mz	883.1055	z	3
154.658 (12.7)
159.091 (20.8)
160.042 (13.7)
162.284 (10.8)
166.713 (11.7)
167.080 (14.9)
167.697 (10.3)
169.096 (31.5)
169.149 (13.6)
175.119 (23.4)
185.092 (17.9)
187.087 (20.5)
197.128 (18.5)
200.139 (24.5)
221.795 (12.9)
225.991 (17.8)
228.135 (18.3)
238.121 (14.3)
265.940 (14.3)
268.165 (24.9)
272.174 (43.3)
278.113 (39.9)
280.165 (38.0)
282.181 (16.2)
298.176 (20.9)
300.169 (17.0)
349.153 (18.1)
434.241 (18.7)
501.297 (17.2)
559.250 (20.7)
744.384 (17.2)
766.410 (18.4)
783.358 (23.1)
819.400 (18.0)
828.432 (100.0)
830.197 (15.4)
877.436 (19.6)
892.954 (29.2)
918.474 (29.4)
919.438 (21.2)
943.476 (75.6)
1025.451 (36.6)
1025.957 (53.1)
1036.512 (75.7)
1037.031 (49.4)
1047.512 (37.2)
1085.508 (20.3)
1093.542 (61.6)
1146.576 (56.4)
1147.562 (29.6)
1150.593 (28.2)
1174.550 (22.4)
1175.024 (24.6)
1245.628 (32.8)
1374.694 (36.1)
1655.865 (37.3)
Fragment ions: 819.400 is y6, 918.474 is y7, 1047.512 is y8, 1146.576 is y9, 1245.628 is y10, 1374.694 is y11, 744.384 is y12^2, 1655.865 is y14, 828.432 is y14^2, 892.954 is y15^2, 943.476 is y16^2, 1036.512 is y17^2, 1093.542 is y18^2, 278.113 is b3, 349.153 is b4, 559.250 is b6-NH3, 877.436 is parent-NH3^3, 169.096 is internal PA, 200.139 is internal LN-CO, 228.135 is internal LN, 282.181 is internal PAL, 159.091 is imm. W
Top candidate: GYGALNWTEPALEVVEVC(+57.02)RPC(+57.02)VK
ID confidence: high
Not ruled out: none found
Modified residues: carbamidomethylation on C18 and carbamidomethylation on C21
Theoretical neutral mass: 2646.2934 Da
Matched intensity: 52%
Cleavages seen: 14 of 22
Specificity: one end was not made by the enzyme
Order taken from the database: G1-G3, P10-A11, C18-K23

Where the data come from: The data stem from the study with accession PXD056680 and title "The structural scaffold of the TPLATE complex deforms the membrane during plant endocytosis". Sample: Arabidopsis thaliana. Digestion protease: trypsin.